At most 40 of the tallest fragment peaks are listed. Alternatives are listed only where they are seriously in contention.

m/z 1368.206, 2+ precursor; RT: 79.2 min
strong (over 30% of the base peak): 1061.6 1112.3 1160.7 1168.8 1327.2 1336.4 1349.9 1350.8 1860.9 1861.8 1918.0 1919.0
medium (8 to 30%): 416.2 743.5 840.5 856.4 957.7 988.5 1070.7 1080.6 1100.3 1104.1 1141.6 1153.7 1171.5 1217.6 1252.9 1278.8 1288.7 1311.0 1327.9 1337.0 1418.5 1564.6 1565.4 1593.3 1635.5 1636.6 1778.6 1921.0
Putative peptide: DGNIITGM(ox)GPGAAM(ox)EFALTIVDLLVGK (0.99)
PTMs: oxidation on M8 and oxidation on M14 | Share of listed intensity explained: 59% | Backbone bonds with an ion: 15 of 26 | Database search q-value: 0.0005 | Stretches of unproven order: G2-I4, G7-M8, P10-A12, M14-E15, V21-L23, L24-K27
Fragment matches: y4 at 416.2 | y7 at 743.5 | y8 at 856.4 | y9 at 957.7 | y10 at 1070.7 | y11 at 1141.6 | y12 at 1288.7 | y14 at 1564.6 | y15 at 1635.5 | y18 at 1860.9 | y19 at 1918.0 | y21^2 at 1061.6 | y22^2 at 1112.3 | y23^2 at 1168.8 | y26^2 at 1311.0 | b12 at 1100.3 | b13 at 1171.5 | b18 at 1778.6 | y15 isotope at 1636.6 | y18 isotope at 1861.8 | y19 isotope at 1919.0

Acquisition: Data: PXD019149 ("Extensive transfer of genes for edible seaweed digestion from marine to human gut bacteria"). The sample under study is from Bacteroides thetaiotaomicron. Sample conditions: strain: 3731. Protease for the digest: trypsin. Instrument and fragmentation method: LTQ Orbitrap Classic, CID. Fragment m/z values are accurate only to about 0.5.